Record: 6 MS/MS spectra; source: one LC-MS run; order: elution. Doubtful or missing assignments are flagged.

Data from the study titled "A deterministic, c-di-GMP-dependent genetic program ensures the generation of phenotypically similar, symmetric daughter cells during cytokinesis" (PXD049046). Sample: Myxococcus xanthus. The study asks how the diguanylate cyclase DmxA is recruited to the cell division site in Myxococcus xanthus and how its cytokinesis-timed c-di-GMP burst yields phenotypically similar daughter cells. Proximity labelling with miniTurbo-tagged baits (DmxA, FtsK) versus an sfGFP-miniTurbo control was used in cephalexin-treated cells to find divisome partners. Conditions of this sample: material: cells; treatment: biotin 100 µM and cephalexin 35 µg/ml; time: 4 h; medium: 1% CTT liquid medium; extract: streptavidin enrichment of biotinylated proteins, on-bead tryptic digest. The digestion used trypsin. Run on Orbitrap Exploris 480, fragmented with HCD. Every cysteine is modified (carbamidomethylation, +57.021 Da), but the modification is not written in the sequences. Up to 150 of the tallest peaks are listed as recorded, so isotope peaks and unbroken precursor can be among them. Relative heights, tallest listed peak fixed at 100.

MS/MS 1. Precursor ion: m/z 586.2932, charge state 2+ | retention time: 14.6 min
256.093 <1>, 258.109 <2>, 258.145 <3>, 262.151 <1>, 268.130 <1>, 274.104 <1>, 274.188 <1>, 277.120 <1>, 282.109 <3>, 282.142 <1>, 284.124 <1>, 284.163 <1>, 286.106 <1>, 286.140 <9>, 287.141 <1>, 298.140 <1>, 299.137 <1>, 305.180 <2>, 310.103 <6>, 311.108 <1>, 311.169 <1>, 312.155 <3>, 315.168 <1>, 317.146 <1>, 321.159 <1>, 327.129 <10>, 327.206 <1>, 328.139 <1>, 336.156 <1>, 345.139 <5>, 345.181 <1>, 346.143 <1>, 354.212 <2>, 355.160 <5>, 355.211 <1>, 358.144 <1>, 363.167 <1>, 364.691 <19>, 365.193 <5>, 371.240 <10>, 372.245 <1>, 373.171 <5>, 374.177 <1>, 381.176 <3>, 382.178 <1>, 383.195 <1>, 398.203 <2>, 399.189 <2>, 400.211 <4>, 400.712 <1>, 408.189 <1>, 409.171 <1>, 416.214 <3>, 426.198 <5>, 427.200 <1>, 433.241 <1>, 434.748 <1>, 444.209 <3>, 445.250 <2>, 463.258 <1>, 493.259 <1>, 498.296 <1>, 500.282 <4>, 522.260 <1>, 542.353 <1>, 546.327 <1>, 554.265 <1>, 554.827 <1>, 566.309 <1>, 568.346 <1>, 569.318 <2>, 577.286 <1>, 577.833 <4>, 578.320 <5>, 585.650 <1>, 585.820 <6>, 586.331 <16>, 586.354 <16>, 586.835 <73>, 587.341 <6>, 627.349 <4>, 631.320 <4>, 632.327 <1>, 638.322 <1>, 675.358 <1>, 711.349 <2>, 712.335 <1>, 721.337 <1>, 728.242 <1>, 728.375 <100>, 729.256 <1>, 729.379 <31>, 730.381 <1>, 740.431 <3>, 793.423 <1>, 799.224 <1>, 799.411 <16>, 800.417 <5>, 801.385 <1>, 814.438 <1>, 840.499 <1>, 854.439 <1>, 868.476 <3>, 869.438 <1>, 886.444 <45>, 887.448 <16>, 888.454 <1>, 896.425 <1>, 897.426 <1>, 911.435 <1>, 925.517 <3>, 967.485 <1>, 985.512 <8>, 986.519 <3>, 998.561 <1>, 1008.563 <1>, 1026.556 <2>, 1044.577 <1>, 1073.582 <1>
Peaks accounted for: 258.145 -> a3, 268.130 -> b3-H2O, 274.188 -> y2, 286.140 -> b3, 287.141 -> b3 isotope, 354.212 -> y3-NH3, 355.160 -> b4-H2O, 358.144 -> internal PME, 364.691 -> y6²⁺, 365.193 -> y6²⁺ isotope, 371.240 -> y3, 372.245 -> y3 isotope, 373.171 -> b4, 374.177 -> b4 isotope, 400.211 -> y7²⁺, 400.712 -> y7²⁺ isotope, 416.214 -> a5, 426.198 -> b5-H2O, 427.200 -> b5-H2O isotope, 444.209 -> b5, 493.259 -> y9²⁺, 500.282 -> y4, 554.265 -> internal PMEPV, 577.286 -> prec-H2O²⁺, 631.320 -> y5, 632.327 -> y5 isotope, 711.349 -> y6-NH3, 728.375 -> y6, 729.379 -> y6 isotope, 730.381 -> y6 2nd isotope, 799.411 -> y7, 800.417 -> y7 isotope, 886.444 -> y8, 887.448 -> y8 isotope, 888.454 -> y8 2nd isotope, 985.512 -> y9, 986.519 -> y9 isotope
Putative peptide: GEVSAPMEPVR
Estimated probability: 99%
Error: +1.3 ppm; Bonds covered: 8 of 10; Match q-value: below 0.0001
Apparently also in the isolation window: RVEIEIQGTK/2 at m/z 586.84, with 305.180 -> y3, 433.241 -> y4, 546.327 -> y5, 627.349 -> b5, 740.431 -> b6, 1026.556 -> b9

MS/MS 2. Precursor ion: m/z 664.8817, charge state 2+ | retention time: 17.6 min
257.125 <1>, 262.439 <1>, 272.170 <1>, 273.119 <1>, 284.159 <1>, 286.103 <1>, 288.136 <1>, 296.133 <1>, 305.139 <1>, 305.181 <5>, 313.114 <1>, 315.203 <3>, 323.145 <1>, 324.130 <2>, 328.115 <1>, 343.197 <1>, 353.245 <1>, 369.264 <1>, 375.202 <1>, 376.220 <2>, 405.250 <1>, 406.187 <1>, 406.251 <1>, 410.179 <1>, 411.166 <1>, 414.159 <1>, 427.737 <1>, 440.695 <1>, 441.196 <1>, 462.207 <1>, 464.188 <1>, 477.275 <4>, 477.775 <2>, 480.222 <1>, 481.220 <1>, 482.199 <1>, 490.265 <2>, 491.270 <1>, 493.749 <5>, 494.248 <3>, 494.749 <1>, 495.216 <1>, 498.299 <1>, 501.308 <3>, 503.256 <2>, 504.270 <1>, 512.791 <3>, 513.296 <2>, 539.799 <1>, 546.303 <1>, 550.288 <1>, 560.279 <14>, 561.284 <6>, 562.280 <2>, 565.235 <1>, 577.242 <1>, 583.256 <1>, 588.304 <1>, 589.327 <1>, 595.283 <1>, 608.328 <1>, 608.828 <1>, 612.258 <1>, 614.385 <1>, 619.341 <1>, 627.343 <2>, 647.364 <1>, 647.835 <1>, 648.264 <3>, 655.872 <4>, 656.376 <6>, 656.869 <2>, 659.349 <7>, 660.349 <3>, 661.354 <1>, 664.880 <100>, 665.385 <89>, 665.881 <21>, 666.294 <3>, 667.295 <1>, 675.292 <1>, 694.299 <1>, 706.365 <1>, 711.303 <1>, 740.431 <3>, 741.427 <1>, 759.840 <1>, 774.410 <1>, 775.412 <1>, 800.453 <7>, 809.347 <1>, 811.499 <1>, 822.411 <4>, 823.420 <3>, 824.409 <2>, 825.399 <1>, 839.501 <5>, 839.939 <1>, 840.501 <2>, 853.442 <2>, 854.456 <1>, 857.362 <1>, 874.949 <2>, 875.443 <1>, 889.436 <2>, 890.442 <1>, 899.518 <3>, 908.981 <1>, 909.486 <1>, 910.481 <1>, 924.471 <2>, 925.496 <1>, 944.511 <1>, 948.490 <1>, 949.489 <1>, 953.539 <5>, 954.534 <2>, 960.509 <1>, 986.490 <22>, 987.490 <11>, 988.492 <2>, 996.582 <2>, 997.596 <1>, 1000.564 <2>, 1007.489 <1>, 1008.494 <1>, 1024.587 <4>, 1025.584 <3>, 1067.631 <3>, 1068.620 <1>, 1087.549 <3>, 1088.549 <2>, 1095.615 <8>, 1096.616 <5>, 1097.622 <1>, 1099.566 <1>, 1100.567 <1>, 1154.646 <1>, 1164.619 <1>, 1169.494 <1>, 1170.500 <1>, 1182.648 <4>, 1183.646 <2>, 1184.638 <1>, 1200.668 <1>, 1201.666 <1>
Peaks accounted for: 257.125 -> internal NAA, 305.181 -> y3, 343.197 -> y7-NH3²⁺, 369.264 -> b3, 376.220 -> y4, 477.275 -> b8²⁺, 477.775 -> b8²⁺ isotope, 490.265 -> y5, 491.270 -> y5 isotope, 498.299 -> b4, 512.791 -> b9²⁺, 513.296 -> b9²⁺ isotope, 539.799 -> b10-NH3²⁺, 550.288 -> y10-NH3²⁺, 589.327 -> y6, 627.343 -> b5, 655.872 -> prec-H2O²⁺, 656.376 -> prec-NH3²⁺, 664.880 -> prec²⁺, 665.385 -> prec²⁺ isotope, 665.881 -> prec²⁺ 2nd isotope, 740.431 -> b6, 811.499 -> a7, 839.501 -> b7, 840.501 -> b7 isotope, 953.539 -> b8, 954.534 -> b8 isotope, 960.509 -> y9, 996.582 -> a9, 1024.587 -> b9, 1025.584 -> b9 isotope, 1095.615 -> b10, 1096.616 -> b10 isotope, 1097.622 -> b10 2nd isotope, 1099.566 -> y10-NH3, 1100.567 -> y10-NH3 isotope, 1154.646 -> a11, 1164.619 -> b11-H2O, 1182.648 -> b11, 1183.646 -> b11 isotope
Putative peptide: VLREELVNAASK
Estimated probability: 99%
Error: +2.2 ppm; Bonds covered: 9 of 11; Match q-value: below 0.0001

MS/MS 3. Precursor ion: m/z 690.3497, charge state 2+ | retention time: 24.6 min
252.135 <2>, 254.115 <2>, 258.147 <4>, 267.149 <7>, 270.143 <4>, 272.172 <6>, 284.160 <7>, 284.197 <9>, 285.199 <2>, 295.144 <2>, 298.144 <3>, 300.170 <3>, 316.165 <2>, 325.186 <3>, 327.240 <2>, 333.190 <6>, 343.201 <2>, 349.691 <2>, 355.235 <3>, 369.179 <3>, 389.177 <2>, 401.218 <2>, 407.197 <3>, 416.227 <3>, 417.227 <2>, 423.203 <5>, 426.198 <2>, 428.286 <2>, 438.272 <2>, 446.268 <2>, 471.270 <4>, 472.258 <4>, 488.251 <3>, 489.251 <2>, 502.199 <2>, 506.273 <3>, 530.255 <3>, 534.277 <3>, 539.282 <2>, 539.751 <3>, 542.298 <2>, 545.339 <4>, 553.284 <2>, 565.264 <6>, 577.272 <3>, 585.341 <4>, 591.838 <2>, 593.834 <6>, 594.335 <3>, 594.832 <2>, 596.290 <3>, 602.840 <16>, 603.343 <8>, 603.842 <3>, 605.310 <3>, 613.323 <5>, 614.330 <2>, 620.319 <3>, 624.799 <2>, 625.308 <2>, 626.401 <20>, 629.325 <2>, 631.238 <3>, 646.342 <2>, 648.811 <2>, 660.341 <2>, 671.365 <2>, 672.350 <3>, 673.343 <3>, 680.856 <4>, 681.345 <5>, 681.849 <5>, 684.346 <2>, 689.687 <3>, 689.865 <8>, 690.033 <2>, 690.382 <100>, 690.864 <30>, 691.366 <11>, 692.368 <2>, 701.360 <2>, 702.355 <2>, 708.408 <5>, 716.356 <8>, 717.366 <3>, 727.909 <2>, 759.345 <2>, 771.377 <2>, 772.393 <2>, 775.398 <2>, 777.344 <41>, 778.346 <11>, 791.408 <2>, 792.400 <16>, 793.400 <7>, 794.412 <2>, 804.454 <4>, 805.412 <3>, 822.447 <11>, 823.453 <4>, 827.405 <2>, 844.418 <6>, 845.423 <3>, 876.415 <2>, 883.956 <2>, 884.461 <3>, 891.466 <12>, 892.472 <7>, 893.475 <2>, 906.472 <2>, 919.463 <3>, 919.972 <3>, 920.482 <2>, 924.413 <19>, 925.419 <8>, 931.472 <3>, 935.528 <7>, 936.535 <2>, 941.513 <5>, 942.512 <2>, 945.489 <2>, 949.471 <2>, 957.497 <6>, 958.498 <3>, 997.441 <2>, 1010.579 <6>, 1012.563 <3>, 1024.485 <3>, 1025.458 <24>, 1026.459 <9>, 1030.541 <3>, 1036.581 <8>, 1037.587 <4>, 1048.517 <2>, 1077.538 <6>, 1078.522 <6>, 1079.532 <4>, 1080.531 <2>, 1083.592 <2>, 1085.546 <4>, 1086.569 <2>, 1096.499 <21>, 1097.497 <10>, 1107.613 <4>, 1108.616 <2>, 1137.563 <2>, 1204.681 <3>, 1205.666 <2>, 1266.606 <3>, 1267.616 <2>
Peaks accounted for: 267.149 -> a2, 272.172 -> y2, 295.144 -> b2, 401.218 -> y3, 423.203 -> b3, 530.255 -> y4, 534.277 -> y9-H2O²⁺, 629.325 -> y5, 646.342 -> b5-H2O, 681.345 -> prec-H2O²⁺, 681.849 -> prec-NH3²⁺, 716.356 -> y6, 844.418 -> y7, 845.423 -> y7 isotope, 957.497 -> y8, 958.498 -> y8 isotope, 1085.546 -> y9
Putative peptide: FFQLQSVEEPR
Estimated probability: 90%
Error: -2.4 ppm; Bonds covered: 8 of 10; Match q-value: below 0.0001

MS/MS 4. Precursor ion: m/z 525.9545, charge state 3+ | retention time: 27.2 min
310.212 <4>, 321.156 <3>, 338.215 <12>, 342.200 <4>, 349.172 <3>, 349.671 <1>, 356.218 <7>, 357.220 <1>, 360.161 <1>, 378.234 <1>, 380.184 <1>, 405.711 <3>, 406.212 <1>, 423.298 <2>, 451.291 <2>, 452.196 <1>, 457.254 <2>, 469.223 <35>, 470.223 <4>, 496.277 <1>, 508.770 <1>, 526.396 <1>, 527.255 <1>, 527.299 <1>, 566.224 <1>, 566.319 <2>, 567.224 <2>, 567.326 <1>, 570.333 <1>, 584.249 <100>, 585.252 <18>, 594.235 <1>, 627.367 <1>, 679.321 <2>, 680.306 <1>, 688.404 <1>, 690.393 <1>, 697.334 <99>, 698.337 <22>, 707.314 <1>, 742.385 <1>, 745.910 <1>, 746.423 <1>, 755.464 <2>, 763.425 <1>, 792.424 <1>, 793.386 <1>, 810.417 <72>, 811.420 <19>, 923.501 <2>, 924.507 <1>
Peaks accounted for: no assignments
Putative peptide: unassigned
Some peaks fit a peptide that may have been co-isolated: ELLLDMYR/2 at m/z 526.78, with 356.218 -> b3, 469.223 -> y3, 584.249 -> y4, 697.334 -> y5, 810.417 -> y6, 923.501 -> y7

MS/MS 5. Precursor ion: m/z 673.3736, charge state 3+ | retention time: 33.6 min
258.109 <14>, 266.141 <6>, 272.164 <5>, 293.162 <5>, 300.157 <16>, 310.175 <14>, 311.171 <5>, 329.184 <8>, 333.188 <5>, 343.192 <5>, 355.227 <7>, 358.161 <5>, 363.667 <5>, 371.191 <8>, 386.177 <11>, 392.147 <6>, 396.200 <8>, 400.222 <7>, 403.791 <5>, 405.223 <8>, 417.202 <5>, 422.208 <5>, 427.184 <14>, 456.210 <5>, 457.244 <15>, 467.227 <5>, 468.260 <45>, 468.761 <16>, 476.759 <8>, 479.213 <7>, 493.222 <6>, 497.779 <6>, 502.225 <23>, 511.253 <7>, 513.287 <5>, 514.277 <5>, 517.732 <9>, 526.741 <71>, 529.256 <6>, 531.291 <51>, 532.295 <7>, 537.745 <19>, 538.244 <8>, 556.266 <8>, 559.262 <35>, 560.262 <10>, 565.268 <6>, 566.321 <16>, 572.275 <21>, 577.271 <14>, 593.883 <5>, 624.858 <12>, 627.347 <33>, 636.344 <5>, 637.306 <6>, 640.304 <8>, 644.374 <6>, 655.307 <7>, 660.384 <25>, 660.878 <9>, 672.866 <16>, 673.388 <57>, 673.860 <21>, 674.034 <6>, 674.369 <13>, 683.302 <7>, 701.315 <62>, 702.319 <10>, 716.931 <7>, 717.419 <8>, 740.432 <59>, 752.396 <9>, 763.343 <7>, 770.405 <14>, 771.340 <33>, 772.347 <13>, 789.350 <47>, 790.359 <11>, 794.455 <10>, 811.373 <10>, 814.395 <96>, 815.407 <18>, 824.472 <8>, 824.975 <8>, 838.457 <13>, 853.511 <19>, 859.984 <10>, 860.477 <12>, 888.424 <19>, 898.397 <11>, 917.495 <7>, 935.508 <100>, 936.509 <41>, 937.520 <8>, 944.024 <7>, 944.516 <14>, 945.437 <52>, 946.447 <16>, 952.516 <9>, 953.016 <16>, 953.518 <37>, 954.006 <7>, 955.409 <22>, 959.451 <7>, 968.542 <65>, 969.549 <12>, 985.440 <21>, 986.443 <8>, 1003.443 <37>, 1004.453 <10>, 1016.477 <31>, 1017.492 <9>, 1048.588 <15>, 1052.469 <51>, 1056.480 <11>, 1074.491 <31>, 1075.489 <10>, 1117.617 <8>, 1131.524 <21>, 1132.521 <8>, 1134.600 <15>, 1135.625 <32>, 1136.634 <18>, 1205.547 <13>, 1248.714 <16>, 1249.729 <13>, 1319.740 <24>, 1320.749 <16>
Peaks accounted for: 272.164 -> a3, 300.157 -> b3, 311.171 -> internal NTL-H2O, 329.184 -> internal NTL, 371.191 -> b4, 400.222 -> internal ANTL, 405.223 -> internal LPGH, 467.227 -> b5-H2O, 468.260 -> y8²⁺, 468.761 -> y8²⁺ isotope, 513.287 -> y4-H2O, 531.291 -> y4, 532.295 -> y4 isotope, 624.858 -> y11²⁺, 627.347 -> y5-NH3, 644.374 -> y5, 660.384 -> y12²⁺, 716.931 -> y13²⁺, 752.396 -> b8-H2O, 770.405 -> b8, 824.472 -> y15²⁺, 824.975 -> y15²⁺ isotope, 838.457 -> y7, 859.984 -> y16²⁺, 917.495 -> y8-H2O, 935.508 -> y8, 936.509 -> y8 isotope, 937.520 -> y8 2nd isotope, 944.024 -> y18-H2O²⁺, 944.516 -> y18-NH3²⁺, 952.516 -> b10-H2O, 953.016 -> y18²⁺, 953.518 -> y18²⁺ isotope, 1048.588 -> y9, 1117.617 -> y10-H2O, 1135.625 -> y10, 1136.634 -> y10 isotope, 1248.714 -> y11, 1319.740 -> y12, 1320.749 -> y12 isotope
Putative peptide: IGEANTLALSLPGHLPWTK
Estimated probability: 99%
Error: -0.3 ppm; Bonds covered: 12 of 18; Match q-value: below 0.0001
Apparently also in the isolation window: EQRYPDVDAMLEDFYK/3 at m/z 673.64, with 258.109 -> b2, 310.175 -> y2, 457.244 -> y3, 572.275 -> y4, 577.271 -> b4, 701.315 -> y5, 789.350 -> b6, 814.395 -> y6, 888.424 -> b7, 945.437 -> y7, 1003.443 -> b8, 1016.477 -> y8, 1074.491 -> b9

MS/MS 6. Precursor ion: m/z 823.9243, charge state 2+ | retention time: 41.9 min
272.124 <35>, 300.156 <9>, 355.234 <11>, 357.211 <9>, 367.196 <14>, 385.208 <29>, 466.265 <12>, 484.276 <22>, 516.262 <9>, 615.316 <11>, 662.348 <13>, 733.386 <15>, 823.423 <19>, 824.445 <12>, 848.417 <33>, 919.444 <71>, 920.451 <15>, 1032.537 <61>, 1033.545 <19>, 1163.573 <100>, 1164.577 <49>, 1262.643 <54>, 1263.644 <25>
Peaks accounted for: 272.124 -> b3, 300.156 -> internal IAD, 355.234 -> internal AALV, 357.211 -> a4, 367.196 -> b4-H2O, 385.208 -> b4, 466.265 -> b5-H2O, 484.276 -> b5, 615.316 -> b6, 662.348 -> y6, 733.386 -> y7, 848.417 -> y8, 919.444 -> y9, 920.451 -> y9 isotope, 1032.537 -> y10, 1033.545 -> y10 isotope, 1163.573 -> y11, 1164.577 -> y11 isotope, 1262.643 -> y12, 1263.644 -> y12 isotope
Putative peptide: EAALVMIADAVEASTR
Estimated probability: 99%
Error: -0.3 ppm; Bonds covered: 8 of 15; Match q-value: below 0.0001